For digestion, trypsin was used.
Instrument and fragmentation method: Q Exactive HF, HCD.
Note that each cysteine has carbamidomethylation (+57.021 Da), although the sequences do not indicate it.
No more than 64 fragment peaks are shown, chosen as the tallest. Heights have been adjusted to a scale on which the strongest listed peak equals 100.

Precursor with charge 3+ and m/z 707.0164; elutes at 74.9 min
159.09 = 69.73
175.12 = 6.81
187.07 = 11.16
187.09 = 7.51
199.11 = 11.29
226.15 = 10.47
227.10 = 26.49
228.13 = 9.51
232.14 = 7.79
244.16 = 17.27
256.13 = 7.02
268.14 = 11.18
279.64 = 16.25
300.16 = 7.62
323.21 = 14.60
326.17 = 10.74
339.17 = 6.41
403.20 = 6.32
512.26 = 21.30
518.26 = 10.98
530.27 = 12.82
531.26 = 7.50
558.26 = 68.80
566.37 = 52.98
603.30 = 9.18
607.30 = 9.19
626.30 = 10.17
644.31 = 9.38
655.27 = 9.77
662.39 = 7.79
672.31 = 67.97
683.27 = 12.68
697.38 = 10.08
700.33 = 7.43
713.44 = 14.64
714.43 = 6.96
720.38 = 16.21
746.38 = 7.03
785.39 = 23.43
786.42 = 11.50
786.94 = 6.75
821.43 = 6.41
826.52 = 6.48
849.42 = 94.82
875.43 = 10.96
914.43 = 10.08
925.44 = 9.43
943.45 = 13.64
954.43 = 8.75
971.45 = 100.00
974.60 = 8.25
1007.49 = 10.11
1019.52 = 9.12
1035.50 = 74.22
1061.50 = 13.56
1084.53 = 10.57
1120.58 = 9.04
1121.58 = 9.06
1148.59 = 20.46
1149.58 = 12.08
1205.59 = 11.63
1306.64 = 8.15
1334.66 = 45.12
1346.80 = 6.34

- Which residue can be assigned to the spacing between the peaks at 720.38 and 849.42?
  It works out to 129.04, which fits glutamate (E) (residue mass 129.04).

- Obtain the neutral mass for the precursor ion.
  Applying (m/z − 1.00728) × 3 yields 2118.027 Da.

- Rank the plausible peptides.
  [Gln->pyro-Glu]-QRPGQGLEWIGEINPNDGR
Confidence: 99%

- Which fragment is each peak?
  175.12: y1
232.14: y2
558.26: y5
279.64: y5++
672.31: y6
785.39: y7
914.43: y8
971.45: y9
1084.53: y10
700.33: y12++
268.14: b2
607.30: b6
720.38: b7
849.42: b8
1035.50: b9
518.26: b9++
1148.59: b10
1205.59: b11
603.30: b11++
1334.66: b12
655.27: y6-NH3
954.43: y9-NH3
821.43: a8
187.07: internal GE
228.13: internal IN
300.16: internal GLE
159.09: immonium W

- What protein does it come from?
  Ig heavy chain V region TEPC 1017 (P03980), residues 58 to 76.

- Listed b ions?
  b2, b6, b7, b8, b9, b10, b11 and b12.

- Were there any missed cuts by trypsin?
  Missed cleavages: none.